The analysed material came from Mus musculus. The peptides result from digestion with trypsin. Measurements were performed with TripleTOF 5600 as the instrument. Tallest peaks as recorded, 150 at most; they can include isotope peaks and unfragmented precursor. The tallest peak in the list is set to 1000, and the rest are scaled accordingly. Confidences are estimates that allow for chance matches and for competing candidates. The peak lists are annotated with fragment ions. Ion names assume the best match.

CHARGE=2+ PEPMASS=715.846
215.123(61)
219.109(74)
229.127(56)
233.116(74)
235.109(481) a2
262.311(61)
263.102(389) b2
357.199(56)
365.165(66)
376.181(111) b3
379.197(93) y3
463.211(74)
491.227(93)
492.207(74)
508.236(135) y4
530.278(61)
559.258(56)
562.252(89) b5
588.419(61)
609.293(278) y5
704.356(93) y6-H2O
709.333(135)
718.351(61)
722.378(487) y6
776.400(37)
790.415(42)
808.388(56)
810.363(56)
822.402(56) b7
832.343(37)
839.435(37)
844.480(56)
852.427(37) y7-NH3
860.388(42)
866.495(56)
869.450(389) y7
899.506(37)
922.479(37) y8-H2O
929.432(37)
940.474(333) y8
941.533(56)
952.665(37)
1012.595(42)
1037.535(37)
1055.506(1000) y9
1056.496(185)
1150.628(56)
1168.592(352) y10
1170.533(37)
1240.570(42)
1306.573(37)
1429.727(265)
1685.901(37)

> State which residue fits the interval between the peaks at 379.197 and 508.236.
The step is 129.039; glutamate (E) has residue mass 129.043 and matches it.

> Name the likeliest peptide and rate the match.
DFIDAFLTEMTK 99%

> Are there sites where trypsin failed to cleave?
No site was missed.

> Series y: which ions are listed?
y3, y4, y5, y6, y7, y8, y9 and y10.

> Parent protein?
unspecific monooxygenase (Cyp2j9, Q9CRQ9), residues 303 to 314; number of other genes with the same peptide: 2.